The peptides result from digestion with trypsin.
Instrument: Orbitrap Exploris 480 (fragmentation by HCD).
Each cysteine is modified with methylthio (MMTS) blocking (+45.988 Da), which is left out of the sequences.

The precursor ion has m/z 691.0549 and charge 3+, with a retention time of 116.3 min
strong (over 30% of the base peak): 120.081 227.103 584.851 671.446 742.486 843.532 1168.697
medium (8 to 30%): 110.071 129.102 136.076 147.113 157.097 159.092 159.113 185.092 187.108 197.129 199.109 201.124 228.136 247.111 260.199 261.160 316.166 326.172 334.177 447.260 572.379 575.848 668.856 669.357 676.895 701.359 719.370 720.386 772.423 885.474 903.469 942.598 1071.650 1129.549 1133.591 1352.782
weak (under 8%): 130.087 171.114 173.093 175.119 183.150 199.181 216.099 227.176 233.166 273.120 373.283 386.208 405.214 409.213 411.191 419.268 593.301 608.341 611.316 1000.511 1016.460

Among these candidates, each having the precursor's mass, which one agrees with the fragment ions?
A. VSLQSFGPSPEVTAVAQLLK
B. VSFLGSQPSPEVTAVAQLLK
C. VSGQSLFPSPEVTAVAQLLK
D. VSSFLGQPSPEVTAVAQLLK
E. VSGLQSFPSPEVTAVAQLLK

Option B: VSFLGSQPSPEVTAVAQLLK.

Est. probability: 99%
Fragment annotation: 147.11 (y_1), 260.20 (y_2), 373.28 (y_3), 572.38 (y_5), 671.45 (y_6), 742.49 (y_7), 843.53 (y_8), 942.60 (y_9), 1071.65 (y_10), 1168.70 (y_11), 584.85 (y_11++), 1352.78 (y_13), 676.90 (y_13++), 187.11 (b_2), 334.18 (b_3), 447.26 (b_4), 719.37 (b_7), 903.47 (b_9), 1000.51 (b_10), 1129.55 (b_11), 129.10 (y_1-H2O), 130.09 (y_1-NH3), 575.85 (y_11-H2O++), 316.17 (b_3-H2O), 701.36 (b_7-H2O), 159.11 (a_2), 419.27 (a_4), 157.10 (internal PS-CO), 171.11 (internal LG), 173.09 (internal TA), 185.09 (internal PS), 199.11 (internal PE-CO), 199.18 (internal LL-CO), 201.12 (internal VT), 216.10 (internal SQ), 227.10 (internal PE), 227.18 (internal LL), 233.17 (internal FL-CO), 261.16 (internal FL), 273.12 (internal GSQ), 326.17 (internal PEV), 405.21 (internal SFLG), 411.19 (internal PSPE), 120.08 (imm F)